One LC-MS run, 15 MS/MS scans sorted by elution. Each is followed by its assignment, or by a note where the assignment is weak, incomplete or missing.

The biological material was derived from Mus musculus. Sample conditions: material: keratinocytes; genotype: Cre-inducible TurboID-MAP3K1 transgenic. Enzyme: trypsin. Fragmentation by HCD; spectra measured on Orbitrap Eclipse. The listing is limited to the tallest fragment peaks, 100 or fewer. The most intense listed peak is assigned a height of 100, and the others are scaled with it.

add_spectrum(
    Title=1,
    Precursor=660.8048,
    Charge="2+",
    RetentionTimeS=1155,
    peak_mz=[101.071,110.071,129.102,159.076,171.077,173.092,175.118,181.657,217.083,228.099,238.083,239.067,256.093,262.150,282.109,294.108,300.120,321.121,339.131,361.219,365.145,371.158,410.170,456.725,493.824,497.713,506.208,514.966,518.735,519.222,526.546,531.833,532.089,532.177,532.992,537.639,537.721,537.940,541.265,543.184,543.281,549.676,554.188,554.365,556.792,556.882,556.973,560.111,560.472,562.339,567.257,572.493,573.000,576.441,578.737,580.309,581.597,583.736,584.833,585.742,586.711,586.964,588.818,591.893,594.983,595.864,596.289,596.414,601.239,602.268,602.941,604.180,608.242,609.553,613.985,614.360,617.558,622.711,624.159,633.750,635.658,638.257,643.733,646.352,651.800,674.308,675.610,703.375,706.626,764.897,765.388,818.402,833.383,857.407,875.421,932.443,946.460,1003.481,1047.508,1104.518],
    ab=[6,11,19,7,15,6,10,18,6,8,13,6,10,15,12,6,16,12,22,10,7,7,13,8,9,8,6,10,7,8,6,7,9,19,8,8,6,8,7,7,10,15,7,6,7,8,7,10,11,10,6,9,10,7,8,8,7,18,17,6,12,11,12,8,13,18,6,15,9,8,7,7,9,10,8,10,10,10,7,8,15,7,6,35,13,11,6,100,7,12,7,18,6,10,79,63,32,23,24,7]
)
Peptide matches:
* ESTAGD[+57.0215]GPSTVSR, favoured
What each peak is:
ion	m/z
y1	175.118
y2	262.150
y3	361.219
y6	646.352
y7	703.375
y8	875.421
y9	932.443
y10	1003.481
y11	1104.518
y12 2+	596.289
b2	217.083
y8-H2O	857.407
b3-H2O	300.120
b4-H2O	371.158
parent-H2O 2+	651.800

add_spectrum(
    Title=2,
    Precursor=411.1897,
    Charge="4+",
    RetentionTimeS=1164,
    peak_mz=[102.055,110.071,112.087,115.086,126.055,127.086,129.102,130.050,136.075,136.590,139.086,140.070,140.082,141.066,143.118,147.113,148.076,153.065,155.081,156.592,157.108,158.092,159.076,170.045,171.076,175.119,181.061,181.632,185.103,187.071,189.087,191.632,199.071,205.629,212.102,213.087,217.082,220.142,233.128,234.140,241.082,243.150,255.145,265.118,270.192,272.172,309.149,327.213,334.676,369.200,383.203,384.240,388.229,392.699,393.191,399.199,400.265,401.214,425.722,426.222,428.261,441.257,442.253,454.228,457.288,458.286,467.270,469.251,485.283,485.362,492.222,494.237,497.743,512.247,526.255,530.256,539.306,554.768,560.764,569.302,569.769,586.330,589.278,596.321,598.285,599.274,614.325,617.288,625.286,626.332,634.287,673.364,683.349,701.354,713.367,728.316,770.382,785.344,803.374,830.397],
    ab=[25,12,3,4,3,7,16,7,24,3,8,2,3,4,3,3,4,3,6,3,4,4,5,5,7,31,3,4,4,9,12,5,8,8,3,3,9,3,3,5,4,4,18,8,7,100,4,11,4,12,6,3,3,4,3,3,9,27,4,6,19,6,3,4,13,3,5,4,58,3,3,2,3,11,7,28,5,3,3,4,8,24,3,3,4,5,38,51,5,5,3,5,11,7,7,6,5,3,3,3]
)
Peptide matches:
* [+57.0215]-GPYESGSGHSSGLGHR, uncertain
* GPYE[+57.0215]SGSGHSSGLGHR, outside chance
* GPYESGSGHSSGLGH[+57.0215]R, outside chance
Localization is not certain.
What each peak is under the best match:
ion	m/z
y1	175.119
y2 2+	156.592
y3	369.200
y3 2+	185.103
y5	539.306
y6	626.332
y7	713.367
y8 2+	425.722
y9 2+	454.228
y10 2+	497.743
y11 2+	526.255
y12 2+	569.769
y13 2+	634.287
b2	212.102
y1-H2O	157.108
y1-NH3	158.092
y4-NH3 2+	233.128
y12-H2O 2+	560.764
y13-H2O 2+	625.286
immonium E	102.055
immonium H	110.071
immonium R-NH3	112.087
immonium Y	136.075

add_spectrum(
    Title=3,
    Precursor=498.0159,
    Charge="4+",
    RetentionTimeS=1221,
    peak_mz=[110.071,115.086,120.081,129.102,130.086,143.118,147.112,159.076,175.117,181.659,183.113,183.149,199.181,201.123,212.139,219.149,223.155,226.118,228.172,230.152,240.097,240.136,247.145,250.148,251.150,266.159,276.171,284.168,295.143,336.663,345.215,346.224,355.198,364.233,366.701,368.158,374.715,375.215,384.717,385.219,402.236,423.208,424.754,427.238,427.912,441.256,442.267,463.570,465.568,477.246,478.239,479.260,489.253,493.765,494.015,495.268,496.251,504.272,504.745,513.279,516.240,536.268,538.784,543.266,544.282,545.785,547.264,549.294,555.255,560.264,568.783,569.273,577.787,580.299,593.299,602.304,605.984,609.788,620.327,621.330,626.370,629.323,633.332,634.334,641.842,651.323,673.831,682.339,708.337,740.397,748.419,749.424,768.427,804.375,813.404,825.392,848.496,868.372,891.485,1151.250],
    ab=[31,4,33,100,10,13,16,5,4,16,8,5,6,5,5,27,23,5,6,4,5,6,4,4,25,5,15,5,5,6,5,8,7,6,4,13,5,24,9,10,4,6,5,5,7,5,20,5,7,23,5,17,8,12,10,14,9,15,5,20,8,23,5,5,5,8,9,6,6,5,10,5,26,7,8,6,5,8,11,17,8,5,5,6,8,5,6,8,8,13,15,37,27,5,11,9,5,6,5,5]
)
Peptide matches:
* HLLDNDGKDKPE[+57.0215]KPPTK, uncertain
* HLLDNDGKDKPEK[+57.0215]PPTK, outside chance
Localization is not certain.
What each peak is under the best match:
ion	m/z
y1	147.112
y3	345.215
y4	442.267
y7 2+	427.238
y11 3+	427.912
y13 3+	504.272
y14 2+	813.404
y15 3+	580.299
b2	251.150
b3	364.233
b4	479.260
b4 2+	240.136
b5	593.299
b6	708.337
b9 2+	504.745
b10 2+	568.783
y1-H2O	129.102
y1-NH3	130.086
y2-H2O	230.152
b3-H2O	346.224
b10-NH3 2+	560.264
a2	223.155
parent-NH3 4+	493.765
immonium H	110.071
parent-NH3 4+ 13C	494.015

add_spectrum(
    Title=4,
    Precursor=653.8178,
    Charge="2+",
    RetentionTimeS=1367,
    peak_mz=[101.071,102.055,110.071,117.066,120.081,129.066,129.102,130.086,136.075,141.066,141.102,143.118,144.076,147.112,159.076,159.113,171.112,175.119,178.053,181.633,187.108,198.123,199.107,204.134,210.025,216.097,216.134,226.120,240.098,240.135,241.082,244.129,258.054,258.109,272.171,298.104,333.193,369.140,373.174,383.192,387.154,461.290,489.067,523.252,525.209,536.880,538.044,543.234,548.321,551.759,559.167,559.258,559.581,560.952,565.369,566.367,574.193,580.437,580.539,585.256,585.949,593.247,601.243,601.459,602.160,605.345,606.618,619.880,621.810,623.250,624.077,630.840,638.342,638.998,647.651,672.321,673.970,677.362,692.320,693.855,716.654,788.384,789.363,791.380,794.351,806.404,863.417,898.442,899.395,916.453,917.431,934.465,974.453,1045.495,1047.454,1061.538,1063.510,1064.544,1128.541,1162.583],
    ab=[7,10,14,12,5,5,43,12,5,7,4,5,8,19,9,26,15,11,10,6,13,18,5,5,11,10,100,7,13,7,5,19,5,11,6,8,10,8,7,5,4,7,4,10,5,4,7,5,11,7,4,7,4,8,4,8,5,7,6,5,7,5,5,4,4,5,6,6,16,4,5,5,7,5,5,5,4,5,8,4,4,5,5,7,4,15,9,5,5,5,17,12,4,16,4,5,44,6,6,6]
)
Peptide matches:
* [+57.0215]-SVEQEESKWK, favoured
What each peak is:
ion	m/z
y1	147.112
y2	333.193
y3	461.290
y4	548.321
y5	677.362
y6	806.404
y7	934.465
y8	1063.510
y9	1162.583
b2	244.129
b3	373.174
b8	974.453
y1-H2O	129.102
y1-NH3	130.086
y6-H2O	788.384
y7-H2O	916.453
y7-NH3	917.431
y8-H2O	1045.495
y8-H2O 2+	523.252
b2-H2O	226.120
a1	117.066
a2	216.134
internal EQE-H2O	369.140
internal EQE	387.154
immonium Q	101.071
immonium E	102.055

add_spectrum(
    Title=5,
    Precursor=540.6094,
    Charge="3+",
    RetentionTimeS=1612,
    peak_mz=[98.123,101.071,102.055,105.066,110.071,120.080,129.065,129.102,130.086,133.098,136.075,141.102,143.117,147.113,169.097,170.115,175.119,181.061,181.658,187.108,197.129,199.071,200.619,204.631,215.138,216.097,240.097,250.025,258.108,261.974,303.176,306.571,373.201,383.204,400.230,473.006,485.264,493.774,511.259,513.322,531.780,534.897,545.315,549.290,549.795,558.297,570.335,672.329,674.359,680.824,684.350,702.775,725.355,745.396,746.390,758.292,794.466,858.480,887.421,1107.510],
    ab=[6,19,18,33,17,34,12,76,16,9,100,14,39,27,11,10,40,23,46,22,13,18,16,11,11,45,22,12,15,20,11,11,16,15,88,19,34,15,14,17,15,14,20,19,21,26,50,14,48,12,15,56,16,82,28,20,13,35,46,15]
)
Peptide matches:
* LTRD[+57.0215]ETNYGIPQR, outside chance
* LTRDE[+57.0215]TNYGIPQR, outside chance
* [+57.0215]-LTRDETNYGIPQR, outside chance
Localization is not certain.
What each peak is under the best match:
ion	m/z
y1	175.119
y2	303.176
y3	400.230
y3 2+	200.619
y4	513.322
y5	570.335
b2	215.138
b5	672.329
b7	887.421
b9	1107.510
y3-NH3	383.204
b2-H2O	197.129
immonium Q	101.071
immonium E	102.055
immonium Y	136.075

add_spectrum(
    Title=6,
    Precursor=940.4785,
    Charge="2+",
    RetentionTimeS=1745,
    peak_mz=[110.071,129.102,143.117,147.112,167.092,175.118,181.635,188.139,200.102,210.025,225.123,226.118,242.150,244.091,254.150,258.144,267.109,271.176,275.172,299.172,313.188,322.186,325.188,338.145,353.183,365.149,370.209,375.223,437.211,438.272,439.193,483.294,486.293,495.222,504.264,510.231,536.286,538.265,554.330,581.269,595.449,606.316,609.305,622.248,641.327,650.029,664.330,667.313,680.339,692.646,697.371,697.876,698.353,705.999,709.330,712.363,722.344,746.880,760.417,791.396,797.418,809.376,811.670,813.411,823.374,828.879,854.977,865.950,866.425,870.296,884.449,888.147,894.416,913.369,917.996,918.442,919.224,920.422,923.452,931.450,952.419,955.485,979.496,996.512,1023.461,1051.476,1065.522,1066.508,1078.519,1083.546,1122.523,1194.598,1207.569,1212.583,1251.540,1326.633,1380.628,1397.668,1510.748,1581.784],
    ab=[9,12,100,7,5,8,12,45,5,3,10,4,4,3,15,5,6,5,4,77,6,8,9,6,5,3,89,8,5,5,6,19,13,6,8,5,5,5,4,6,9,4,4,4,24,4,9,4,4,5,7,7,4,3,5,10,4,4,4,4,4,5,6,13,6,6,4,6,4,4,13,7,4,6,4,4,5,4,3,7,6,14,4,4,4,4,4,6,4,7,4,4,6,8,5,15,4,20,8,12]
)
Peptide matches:
* [+57.0215]-LQALANEQAATAHEVEK, favoured
What each peak is:
ion	m/z
y1	147.112
y3	375.223
y4	504.264
y5	641.327
y6	712.363
y7	813.411
y8	884.449
y9	955.485
y10	1083.546
y11	1212.583
y12	1326.633
y13	1397.668
y14	1510.748
y15	1581.784
y15 2+	791.396
b2	299.172
b3	370.209
b4	483.294
b5	554.330
b7	797.418
b9	996.512
y1-H2O	129.102
y2-H2O	258.144
y8-H2O	866.425
y10-H2O	1065.522
y10-NH3	1066.508
y13-NH3	1380.628
y14-H2O 2+	746.880
b3-NH3	353.183
b9-NH3	979.496
b13-NH3 2+	680.339
a1	143.117
a2	271.176
internal QA	200.102
internal NE	244.091
internal HE	267.109
internal QAL	313.188
internal AHE	338.145
internal AHEV	437.211
internal TAHE	439.193
internal HEVE	495.222
immonium H	110.071

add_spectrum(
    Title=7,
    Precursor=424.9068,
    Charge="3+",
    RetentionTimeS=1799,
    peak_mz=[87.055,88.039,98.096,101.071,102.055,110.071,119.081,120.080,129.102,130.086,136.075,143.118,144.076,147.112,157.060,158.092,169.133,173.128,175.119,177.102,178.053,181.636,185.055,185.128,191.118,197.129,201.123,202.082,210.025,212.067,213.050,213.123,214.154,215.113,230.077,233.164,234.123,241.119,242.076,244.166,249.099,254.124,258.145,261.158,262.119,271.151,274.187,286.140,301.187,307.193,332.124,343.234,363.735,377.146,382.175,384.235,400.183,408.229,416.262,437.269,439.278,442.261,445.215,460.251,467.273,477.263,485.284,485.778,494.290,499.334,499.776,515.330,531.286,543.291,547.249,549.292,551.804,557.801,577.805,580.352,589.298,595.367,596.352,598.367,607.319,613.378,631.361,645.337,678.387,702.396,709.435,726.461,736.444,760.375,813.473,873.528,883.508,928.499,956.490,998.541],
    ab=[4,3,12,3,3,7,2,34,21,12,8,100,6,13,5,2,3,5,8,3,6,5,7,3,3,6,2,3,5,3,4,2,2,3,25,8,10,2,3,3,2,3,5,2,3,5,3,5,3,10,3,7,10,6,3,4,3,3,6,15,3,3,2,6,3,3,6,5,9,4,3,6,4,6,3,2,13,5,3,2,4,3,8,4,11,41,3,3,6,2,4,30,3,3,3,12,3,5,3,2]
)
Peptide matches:
* [+57.0215]-LDNFINRPVK, probable
Calculated mass: 1271.6986 Da
Explained intensity: 65%
Protein's organism: Escherichia coli
What each peak is:
ion	m/z
y1	147.112
y3	343.234
y4	499.334
y5	613.378
y5 2+	307.193
y6	726.461
y6 2+	363.735
y7	873.528
y7 2+	437.269
y8 2+	494.290
y9 2+	551.804
b2	286.140
b3	400.183
b4	547.249
y1-H2O	129.102
y1-NH3	130.086
y5-NH3	596.352
y6-NH3	709.435
y8-NH3 2+	485.778
y9-NH3 2+	543.291
b3-H2O	382.175
a1	143.118
a2	258.145
internal PV-CO	169.133
internal PV	197.129
internal DN-CO	202.082
internal DN	230.077
internal FI-CO	233.164
internal NF-CO	234.123
internal FI	261.158
internal NF	262.119
internal NR	271.151
internal DNF	377.146
internal INR	384.235
internal NRPV	467.273
immonium N	87.055
immonium D	88.039
immonium F	120.080

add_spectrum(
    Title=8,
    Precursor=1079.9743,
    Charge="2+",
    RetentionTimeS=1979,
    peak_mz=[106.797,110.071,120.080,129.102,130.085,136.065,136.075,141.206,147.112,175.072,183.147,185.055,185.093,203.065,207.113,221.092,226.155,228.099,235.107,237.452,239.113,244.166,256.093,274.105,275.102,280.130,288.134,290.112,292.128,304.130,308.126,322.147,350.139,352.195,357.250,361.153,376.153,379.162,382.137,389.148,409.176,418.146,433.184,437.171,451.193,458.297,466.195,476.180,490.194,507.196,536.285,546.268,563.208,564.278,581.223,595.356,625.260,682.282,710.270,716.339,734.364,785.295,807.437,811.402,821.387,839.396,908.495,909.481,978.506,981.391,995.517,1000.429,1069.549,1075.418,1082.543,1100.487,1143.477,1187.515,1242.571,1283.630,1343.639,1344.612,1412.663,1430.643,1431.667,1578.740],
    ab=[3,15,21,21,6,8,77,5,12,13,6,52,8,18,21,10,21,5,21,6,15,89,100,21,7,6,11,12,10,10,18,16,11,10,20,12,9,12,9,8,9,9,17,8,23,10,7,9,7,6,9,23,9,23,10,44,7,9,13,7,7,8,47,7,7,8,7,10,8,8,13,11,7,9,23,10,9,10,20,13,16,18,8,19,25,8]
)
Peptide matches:
* DSAYGSFSTC[+57.0215]SSTPDHTLPK selected as M+1, secure
Calculated mass: 2156.9321 Da
Explained intensity: 68%
Protein's organism: Mus musculus
What each peak is:
ion	m/z
y1	147.112
y2	244.166
y3	357.250
y4	458.297
y5	595.356
y7	807.437
y8	908.495
y9	995.517
y10	1082.543
y11	1242.571
y12	1343.639
y13	1430.643
b2	203.065
b3	274.105
b4	437.171
b6	581.223
y1-H2O	129.102
y1-NH3	130.085
y2-H2O	226.155
y9-NH3	978.506
y13-H2O	1412.663
b2-H2O	185.055
b3-H2O	256.093
b5-H2O	476.180
b6-H2O	563.208
b7-H2O	710.270
a2	175.072
internal AY-CO	207.113
internal YG	221.092
internal AY	235.107
internal HT	239.113
internal YGS-H2O	290.112
internal AYG	292.128
internal YGS	308.126
internal SAYG	379.162
internal TPDH	451.193
internal PDHTL	564.278
immonium H	110.071
immonium F	120.080
immonium Y	136.075

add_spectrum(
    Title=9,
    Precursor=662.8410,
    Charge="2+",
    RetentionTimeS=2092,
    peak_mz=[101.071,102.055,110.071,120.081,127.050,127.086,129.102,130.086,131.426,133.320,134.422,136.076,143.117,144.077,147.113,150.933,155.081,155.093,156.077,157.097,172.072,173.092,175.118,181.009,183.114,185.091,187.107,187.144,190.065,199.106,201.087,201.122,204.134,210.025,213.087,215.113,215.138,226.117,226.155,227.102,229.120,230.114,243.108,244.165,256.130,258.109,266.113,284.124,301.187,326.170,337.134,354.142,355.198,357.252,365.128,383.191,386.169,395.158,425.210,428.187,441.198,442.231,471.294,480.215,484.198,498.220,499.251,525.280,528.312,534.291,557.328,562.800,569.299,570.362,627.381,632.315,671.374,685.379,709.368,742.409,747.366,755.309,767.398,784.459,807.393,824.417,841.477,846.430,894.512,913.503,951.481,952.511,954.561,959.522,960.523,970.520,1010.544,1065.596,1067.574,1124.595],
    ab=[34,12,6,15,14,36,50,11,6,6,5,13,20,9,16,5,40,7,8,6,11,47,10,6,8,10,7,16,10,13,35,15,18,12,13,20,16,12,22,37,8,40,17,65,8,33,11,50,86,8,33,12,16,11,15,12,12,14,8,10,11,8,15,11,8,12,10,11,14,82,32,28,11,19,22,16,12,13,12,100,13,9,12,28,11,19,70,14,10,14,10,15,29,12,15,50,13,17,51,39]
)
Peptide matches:
* AEGPEVD[+57.0215]VNLPK, favoured
What each peak is:
ion	m/z
y1	147.113
y2	244.165
y3	357.252
y4	471.294
y5	570.362
y6	742.409
y7	841.477
y8	970.520
y9	1067.574
y9 2+	534.291
y10	1124.595
y10 2+	562.800
b2	201.087
b3	258.109
y1-H2O	129.102
y1-NH3	130.086
y2-H2O	226.155
y8-H2O	952.511
y9-H2O 2+	525.280
a2	173.092
a3	230.114
internal EGP-H2O	266.113
internal EGP	284.124
internal PEV	326.170
internal GPEV	383.191
internal D[+57.0215]VN	386.169
internal PEVD[+57.0215]	498.220
internal D[+57.0215]VNL	499.251
immonium E	102.055

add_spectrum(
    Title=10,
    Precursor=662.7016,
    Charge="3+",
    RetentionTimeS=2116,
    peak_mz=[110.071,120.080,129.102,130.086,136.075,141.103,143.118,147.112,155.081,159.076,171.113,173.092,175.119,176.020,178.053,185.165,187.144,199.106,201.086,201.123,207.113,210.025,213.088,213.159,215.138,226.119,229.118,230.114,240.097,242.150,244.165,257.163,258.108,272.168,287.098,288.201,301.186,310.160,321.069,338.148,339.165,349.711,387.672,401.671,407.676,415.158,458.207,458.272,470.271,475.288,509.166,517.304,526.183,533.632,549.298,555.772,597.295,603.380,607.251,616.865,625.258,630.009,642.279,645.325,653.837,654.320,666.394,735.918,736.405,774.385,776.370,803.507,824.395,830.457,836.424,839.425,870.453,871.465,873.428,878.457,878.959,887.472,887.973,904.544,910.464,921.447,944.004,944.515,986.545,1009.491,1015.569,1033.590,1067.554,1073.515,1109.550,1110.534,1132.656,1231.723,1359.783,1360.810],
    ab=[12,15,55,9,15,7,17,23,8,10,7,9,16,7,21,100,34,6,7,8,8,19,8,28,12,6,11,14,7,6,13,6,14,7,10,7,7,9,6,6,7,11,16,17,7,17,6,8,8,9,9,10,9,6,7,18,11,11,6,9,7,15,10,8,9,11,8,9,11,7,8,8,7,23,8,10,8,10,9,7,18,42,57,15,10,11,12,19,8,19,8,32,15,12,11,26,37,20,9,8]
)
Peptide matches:
* VLN[+0.9840]GNQQVVETSLKQTVK, uncertain
* VLNGN[+0.9840]QQVVETSLKQTVK, uncertain
* VLNGNQ[+0.9840]QVVETSLKQTVK, outside chance
Localization is not certain.
Protein's organism: Mus musculus
What each peak is under the best match:
ion	m/z
y1	147.112
y4	475.288
y5	603.380
y7	803.507
y8	904.544
y9	1033.590
y9 2+	517.304
y10	1132.656
y11	1231.723
y12	1359.783
y16 2+	887.472
y17 2+	944.004
b2	213.159
y1-H2O	129.102
y1-NH3	130.086
y9-H2O	1015.569
y13-NH3 2+	735.918
y16-H2O 2+	878.457
y16-NH3 2+	878.959
b8-H2O	836.424
a2	185.165
internal N[+0.9840]GN	287.098
internal N[+0.9840]GNQ	415.158
y16 2+ 13C	887.973

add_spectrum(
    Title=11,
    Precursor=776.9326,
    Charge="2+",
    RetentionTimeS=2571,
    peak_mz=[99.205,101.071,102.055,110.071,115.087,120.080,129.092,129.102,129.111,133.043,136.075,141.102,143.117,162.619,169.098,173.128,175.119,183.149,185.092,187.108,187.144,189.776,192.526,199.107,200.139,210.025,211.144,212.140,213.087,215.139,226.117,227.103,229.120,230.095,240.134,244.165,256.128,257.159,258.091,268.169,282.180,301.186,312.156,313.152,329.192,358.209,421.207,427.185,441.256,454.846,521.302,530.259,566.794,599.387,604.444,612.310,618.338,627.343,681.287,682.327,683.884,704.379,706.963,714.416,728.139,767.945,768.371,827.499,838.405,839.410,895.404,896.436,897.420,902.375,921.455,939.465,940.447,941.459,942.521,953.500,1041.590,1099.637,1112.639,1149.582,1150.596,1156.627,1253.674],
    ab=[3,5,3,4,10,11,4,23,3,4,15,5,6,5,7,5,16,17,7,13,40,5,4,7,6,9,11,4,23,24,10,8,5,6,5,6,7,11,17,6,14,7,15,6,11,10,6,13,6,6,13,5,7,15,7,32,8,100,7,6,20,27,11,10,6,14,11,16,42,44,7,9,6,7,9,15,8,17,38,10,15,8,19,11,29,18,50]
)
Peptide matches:
* VSLPDVDLDLK[+57.0215]GPK, favoured
What each peak is:
ion	m/z
y2	244.165
y3	301.186
y5	599.387
y6	714.416
y7	827.499
y8	942.521
y9	1041.590
y9 2+	521.302
y10	1156.627
y11	1253.674
y11 2+	627.343
y12 2+	683.884
b2	187.108
y1-H2O	129.102
b2-H2O	169.098
b3-H2O	282.180
b11-NH3 2+	618.338
internal PDV	312.156
internal PDVD	427.185

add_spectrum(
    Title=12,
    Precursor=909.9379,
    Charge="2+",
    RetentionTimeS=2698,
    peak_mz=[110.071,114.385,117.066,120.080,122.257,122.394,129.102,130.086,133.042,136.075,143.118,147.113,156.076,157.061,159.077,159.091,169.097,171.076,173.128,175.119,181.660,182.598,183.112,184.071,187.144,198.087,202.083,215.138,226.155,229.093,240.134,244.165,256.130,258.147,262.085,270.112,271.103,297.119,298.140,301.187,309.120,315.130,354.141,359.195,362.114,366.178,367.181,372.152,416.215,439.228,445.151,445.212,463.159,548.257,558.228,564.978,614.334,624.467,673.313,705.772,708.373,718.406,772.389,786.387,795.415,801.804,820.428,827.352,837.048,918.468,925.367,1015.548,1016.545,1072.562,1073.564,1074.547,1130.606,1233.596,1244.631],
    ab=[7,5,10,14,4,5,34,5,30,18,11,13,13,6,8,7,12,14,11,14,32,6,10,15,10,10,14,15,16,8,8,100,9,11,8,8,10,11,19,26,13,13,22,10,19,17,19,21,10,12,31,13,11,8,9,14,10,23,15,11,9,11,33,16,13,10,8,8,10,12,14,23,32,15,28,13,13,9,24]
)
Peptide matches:
* [+57.0215]-SGC[+57.0215]TINNPAEFIVDPK, favoured
What each peak is:
ion	m/z
y1	147.113
y2	244.165
y3	359.195
y6	718.406
y9	1015.548
b2	202.083
b3	362.114
b4	463.159
y1-H2O	129.102
y1-NH3	130.086
y2-H2O	226.155
b2-H2O	184.071
b4-H2O	445.151
b5-H2O	558.228
a1	117.066
internal PAE	298.140
internal INNP	439.228
internal PAEF	445.212
immonium F	120.080
immonium C(cam)	133.042

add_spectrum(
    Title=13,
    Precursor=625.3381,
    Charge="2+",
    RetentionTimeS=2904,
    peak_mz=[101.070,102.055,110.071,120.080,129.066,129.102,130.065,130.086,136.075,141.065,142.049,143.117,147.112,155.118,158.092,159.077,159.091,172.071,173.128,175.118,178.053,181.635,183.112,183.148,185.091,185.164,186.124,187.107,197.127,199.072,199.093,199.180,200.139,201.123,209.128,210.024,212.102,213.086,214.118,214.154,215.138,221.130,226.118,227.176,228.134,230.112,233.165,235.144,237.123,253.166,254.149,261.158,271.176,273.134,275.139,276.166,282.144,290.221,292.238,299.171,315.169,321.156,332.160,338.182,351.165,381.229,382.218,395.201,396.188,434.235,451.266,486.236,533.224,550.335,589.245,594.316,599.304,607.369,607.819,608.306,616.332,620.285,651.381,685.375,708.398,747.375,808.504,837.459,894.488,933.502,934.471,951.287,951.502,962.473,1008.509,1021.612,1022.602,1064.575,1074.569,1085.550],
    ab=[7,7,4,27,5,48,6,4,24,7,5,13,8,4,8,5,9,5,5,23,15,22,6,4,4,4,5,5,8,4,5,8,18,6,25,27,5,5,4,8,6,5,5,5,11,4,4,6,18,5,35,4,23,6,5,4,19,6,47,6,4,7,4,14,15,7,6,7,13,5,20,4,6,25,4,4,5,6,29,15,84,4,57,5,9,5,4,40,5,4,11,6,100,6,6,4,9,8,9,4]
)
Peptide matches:
* [+57.0215]-QINWTVLYR, uncertain
What each peak is:
ion	m/z
y1	175.118
y2	338.182
y3	451.266
y4	550.335
y5	651.381
y6	837.459
y7	951.502
b2	299.171
y2-NH3	321.156
y3-NH3	434.235
y7-H2O	933.502
y7-NH3	934.471
b2-NH3	282.144
b3-H2O	395.201
b3-NH3	396.188
b7-H2O	894.488
a1	158.092
a2	271.176
parent-H2O 2+	616.332
internal TV-CO	173.128
internal TV-H2O	183.112
internal IN-CO	200.139
internal TV	201.123
internal IN	228.134
immonium Q	101.070
immonium Y	136.075
immonium W	159.091

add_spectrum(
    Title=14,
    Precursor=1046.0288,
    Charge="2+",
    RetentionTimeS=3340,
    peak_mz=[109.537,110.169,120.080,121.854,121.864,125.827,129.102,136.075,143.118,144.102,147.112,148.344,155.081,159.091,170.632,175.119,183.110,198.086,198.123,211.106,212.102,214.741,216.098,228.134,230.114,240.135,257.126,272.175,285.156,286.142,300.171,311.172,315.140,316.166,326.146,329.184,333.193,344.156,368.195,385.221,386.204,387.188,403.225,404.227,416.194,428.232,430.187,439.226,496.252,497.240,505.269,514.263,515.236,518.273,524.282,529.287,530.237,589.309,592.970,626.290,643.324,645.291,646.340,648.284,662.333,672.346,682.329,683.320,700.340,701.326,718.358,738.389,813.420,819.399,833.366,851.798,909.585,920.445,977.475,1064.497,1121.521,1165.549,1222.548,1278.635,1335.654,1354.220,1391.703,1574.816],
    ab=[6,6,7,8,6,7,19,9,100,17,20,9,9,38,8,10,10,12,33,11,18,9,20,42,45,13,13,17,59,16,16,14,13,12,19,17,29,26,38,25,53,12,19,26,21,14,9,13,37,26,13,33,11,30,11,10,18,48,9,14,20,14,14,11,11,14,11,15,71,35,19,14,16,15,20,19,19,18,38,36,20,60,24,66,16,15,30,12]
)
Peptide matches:
* [+57.0215]-INTQWLLTSGTTEANAWK, favoured
What each peak is:
ion	m/z
y1	147.112
y2	333.193
y3	404.227
y4	518.273
y5	589.309
y6	718.358
y7	819.399
y8	920.445
y9	977.475
y10	1064.497
y11	1165.549
y12	1278.635
y13	1391.703
b2	285.156
b3	386.204
b4	514.263
b5	700.340
b6	813.420
y1-H2O	129.102
y2-NH3	316.166
y6-NH3	701.326
b3-H2O	368.195
b4-H2O	496.252
b4-NH3	497.240
b5-H2O	682.329
b5-NH3	683.320
a1	143.118
a5	672.346
internal NT-H2O	198.086
internal TQ-H2O	212.102
internal NT	216.098
internal TQ	230.114
internal ANA	257.126
internal WL-CO	272.175
internal WL	300.171
internal NTQ-H2O	326.146
internal NTQ	344.156
internal TQW	416.194
internal QWL	428.232
internal NTQW	530.237
immonium W	159.091

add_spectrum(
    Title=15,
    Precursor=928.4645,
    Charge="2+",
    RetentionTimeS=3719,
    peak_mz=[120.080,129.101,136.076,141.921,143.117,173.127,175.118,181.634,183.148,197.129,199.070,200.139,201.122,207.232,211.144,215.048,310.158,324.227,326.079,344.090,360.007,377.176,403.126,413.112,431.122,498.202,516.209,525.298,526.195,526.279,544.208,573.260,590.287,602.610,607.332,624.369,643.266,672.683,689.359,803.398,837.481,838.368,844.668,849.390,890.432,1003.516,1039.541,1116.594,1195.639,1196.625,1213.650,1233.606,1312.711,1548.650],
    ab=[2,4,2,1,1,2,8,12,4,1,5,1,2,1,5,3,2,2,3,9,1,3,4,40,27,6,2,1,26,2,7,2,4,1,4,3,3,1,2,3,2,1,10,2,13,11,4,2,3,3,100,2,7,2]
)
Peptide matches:
* C[+39.9949]AESLVPLLSNVNVSDR, favoured
What each peak is:
ion	m/z
y1	175.118
y3	377.176
y5	590.287
y6	689.359
y7	803.398
y8	890.432
y9	1003.516
y10	1116.594
y11	1213.650
y11 2+	607.332
y12	1312.711
b2	215.048
b3	344.090
b4	431.122
b5	544.208
b6	643.266
y5-NH3	573.260
y11-H2O	1195.639
y11-NH3	1196.625
b3-H2O	326.079
b4-H2O	413.112
b5-H2O	526.195
a4	403.126
a5	516.209
internal SL-CO	173.127
internal PL-CO	183.148
internal VP	197.129
internal SL	201.122
internal PL	211.144
internal PLL	324.227
internal PLLSN	525.298
internal PLLSNV	624.369